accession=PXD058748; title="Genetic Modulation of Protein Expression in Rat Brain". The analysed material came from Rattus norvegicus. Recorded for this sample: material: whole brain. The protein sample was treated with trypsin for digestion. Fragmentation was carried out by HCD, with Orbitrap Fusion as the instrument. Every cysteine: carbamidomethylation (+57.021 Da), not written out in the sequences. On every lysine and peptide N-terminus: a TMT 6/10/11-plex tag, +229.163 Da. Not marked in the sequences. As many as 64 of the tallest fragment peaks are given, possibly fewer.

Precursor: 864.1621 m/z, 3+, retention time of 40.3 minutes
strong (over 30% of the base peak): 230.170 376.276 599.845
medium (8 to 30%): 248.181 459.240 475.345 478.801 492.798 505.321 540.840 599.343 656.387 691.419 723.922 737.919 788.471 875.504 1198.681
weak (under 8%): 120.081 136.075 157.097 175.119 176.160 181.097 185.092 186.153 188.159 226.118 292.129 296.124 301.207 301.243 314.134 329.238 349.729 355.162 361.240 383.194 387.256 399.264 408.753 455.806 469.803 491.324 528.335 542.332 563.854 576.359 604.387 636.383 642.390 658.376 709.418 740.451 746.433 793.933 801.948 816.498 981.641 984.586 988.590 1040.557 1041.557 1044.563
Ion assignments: 376.276 -> y1; 475.345 -> y2; 604.387 -> y3; 691.419 -> y4; 788.471 -> y5; 875.504 -> y6; 988.590 -> y7; 459.240 -> b3; 816.498 -> b4; 408.753 -> b4++; 984.586 -> b6; 492.798 -> b6++; 542.332 -> b7++; 1198.681 -> b8; 599.845 -> b8++; 656.387 -> b9++; 737.919 -> b10++; 801.948 -> b11++; 157.097 -> internal SP-CO; 185.092 -> internal SP; 292.129 -> internal YQ; 296.124 -> internal PSE-H2O; 314.134 -> internal PSE; 383.194 -> internal PAVD; 136.075 -> Imm-Y; 230.170 -> intact tag
Candidates, best first: {"GGDKPAVDLYQLSPSEVK": "secure, 99%"}
PTMs: only the fixed ones; Monoisotopic mass: 2589.4623 Da; Precursor mass error: +0.9 ppm; Bonds covered: 14 of 17; Protein match: Phosphorylase b kinase regulatory subunit (Phkb, Q5RKH5); Residues: 891-908; Neutral mass: 2589.464 Da; Order not fixed by the main ion series: G1-D3, P5-A6